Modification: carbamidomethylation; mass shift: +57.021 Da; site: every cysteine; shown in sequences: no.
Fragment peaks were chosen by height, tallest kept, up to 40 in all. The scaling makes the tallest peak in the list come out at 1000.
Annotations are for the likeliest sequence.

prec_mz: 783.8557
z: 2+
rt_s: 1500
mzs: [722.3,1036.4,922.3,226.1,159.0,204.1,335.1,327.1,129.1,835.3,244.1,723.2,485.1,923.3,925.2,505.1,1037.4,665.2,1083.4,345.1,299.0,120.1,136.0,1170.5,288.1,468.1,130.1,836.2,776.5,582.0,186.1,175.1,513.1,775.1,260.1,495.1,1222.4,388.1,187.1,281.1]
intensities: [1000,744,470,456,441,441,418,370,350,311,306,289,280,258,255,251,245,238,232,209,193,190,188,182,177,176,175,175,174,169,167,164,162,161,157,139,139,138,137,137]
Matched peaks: 129.1 is y1-H2O | 159.0 is Imm-W | 186.1 is y2-H2O | 204.1 is y2 | 226.1 is b2-H2O | 244.1 is b2 | 327.1 is b3-H2O | 335.1 is y3 | 345.1 is b3 | 505.1 is y5 | 513.1 is b4-H2O | 665.2 is y6 | 722.3 is y7 | 723.2 is y7 iso1 | 835.3 is y8 | 836.2 is y8 iso1 | 922.3 is y9 | 923.3 is y9 iso1 | 1036.4 is y10 | 1037.4 is y10 iso1 | 1222.4 is y11
Likeliest peptide: ENTWNSIGCGLMGK (confidence 99%)
PTMs: only the fixed ones; Mass error: +0.1 ppm; Share of listed intensity explained: 68%; From protein: Protein suppressor of sable (su(sable), P22293); Location: 431-444; Protein's organism: Drosophila melanogaster; Measured neutral mass: 1565.697 Da

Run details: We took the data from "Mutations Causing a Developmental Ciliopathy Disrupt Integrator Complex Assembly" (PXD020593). Species in the dataset: Drosophila melanogaster and Homo sapiens. The study identifies INTS13 germline variants in families with an oral-facial-digital ciliopathy and tests how they affect Integrator complex assembly. These runs are affinity pull-downs from nuclear extracts of S2 cells expressing tagged wild-type INTS13, the two patient-derived INTS13 variants, or INTS15, compared with control pull-downs, to identify co-purifying Integrator subunits. Recorded for this sample: strain: S2. Proteins were cut into peptides with trypsin. The mass spectrometer used for acquisition was Orbitrap Fusion. The fragment scans are low resolution (about ±0.5 m/z).